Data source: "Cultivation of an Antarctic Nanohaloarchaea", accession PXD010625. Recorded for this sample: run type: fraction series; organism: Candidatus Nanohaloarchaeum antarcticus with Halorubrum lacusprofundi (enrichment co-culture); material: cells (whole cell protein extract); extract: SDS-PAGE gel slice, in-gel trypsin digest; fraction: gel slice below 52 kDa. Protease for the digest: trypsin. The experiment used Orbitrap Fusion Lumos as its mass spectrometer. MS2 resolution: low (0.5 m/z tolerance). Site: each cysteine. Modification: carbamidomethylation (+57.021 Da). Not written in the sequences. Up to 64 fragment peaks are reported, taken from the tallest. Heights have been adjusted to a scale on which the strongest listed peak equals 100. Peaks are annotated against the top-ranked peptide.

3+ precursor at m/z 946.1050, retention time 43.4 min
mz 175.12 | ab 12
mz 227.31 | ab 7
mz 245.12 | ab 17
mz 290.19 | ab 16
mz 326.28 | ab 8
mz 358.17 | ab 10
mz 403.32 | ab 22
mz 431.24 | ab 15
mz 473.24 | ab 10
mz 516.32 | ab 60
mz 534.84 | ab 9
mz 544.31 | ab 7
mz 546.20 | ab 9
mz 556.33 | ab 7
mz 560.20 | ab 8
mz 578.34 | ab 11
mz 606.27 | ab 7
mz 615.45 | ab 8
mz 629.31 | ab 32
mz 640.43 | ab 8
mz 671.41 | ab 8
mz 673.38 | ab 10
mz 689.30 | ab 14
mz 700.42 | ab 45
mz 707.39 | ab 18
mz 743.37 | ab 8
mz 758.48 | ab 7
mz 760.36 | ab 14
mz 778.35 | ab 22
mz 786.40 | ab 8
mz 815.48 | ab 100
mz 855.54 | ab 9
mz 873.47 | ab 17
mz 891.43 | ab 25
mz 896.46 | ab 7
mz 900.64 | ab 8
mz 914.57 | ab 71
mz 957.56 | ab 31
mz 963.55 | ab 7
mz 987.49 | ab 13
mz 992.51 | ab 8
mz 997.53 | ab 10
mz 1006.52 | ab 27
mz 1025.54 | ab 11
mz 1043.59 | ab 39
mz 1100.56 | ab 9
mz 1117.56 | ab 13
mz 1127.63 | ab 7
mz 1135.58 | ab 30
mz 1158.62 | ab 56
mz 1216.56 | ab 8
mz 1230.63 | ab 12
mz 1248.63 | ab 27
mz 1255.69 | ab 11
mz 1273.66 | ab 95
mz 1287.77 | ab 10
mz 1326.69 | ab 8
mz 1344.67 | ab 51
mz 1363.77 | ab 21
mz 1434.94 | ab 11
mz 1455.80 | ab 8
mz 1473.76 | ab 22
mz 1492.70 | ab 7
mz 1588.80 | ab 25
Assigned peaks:
- 175.12: y(1)
- 290.19: y(2)
- 403.32: y(3)
- 516.32: y(4)
- 629.31: y(5)
- 700.42: y(6)
- 815.48: y(7)
- 914.57: y(8)
- 1043.59: y(9)
- 1158.62: y(10)
- 1273.66: y(11)
- 1344.67: y(12)
- 1473.76: y(13)
- 1588.80: y(14)
- 578.34: b(6)
- 707.39: b(7)
- 778.35: b(8)
- 891.43: b(9)
- 1006.52: b(10)
- 1135.58: b(11)
- 1248.63: b(12)
- 1363.77: b(13)
- 1492.70: b(14)
- 896.46: y(8)-H2O
- 1025.54: y(9)-H2O
- 1255.69: y(11)-H2O
- 1326.69: y(12)-H2O
- 560.20: b(6)-H2O
- 689.30: b(7)-H2O
- 760.36: b(8)-H2O
- 873.47: b(9)-H2O
- 1117.56: b(11)-H2O
- 1230.63: b(12)-H2O
Interpretation: TAYGGQEALDELDEADDEVDAILLDR
Match confidence: secure, 99%
Modifications: none | Chemical formula: C119H186N30O50 | Theoretical neutral mass: 2835.2934 Da | Precursor error: -0.1 ppm | Cleavages seen: 20 of 25 | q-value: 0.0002